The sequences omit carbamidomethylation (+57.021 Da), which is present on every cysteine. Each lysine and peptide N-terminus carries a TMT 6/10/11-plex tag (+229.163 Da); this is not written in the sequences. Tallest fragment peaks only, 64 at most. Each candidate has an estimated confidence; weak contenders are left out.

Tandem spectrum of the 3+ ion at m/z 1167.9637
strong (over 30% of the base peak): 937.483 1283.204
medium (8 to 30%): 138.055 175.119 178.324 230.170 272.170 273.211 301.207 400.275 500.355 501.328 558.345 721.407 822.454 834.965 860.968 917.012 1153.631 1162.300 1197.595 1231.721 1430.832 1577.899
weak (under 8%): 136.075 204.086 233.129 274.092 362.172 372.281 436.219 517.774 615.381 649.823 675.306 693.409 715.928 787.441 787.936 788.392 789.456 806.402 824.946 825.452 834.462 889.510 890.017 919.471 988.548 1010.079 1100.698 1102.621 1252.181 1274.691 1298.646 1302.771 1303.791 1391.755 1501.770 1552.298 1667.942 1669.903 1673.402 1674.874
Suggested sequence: AVTGYTDPYTGQQISLFQAMQKDLIVR, 99%
Modifications: only the fixed ones
Elemental formula: C152[13C]8H255N37[15N]2O46S
Calculated mass: 3500.8743 Da
Precursor error: -1.4 ppm
Matched intensity: 66%
Bonds covered: 18 of 26
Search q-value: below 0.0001
Protein's organism: Homo sapiens
Peak labels: y1 175.119, y4 500.355, y5 615.381, y7 1100.698, y9 1302.771, y10 1430.832, y11 1577.899, y11^2+ 789.456, y13^2+ 889.510, y15^2+ 1010.079, y17^2+ 1102.621, y20^2+ 1283.204, b1 301.207, b2 400.275, b3 501.328, b4 558.345, b5 721.407, b6 822.454, b7 937.483, b9 1197.595, b10 1298.646, b23^2+ 1501.770, y20-NH3^2+ 1274.691, b7-H2O 919.471, a1 273.211, a2 372.281, a5 693.409, int PYT 362.172, int PYTGQQ 675.306, immonium Y 136.075, intact tag 230.170, y13^2+ isotope 890.017

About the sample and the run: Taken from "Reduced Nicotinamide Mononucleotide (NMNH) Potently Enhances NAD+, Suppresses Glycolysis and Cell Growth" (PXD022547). Organism: Homo sapiens. Conditions of this sample: material: cultured cells. Enzymatic digestion was performed using trypsin. These are HCD spectra acquired on Orbitrap Fusion Lumos.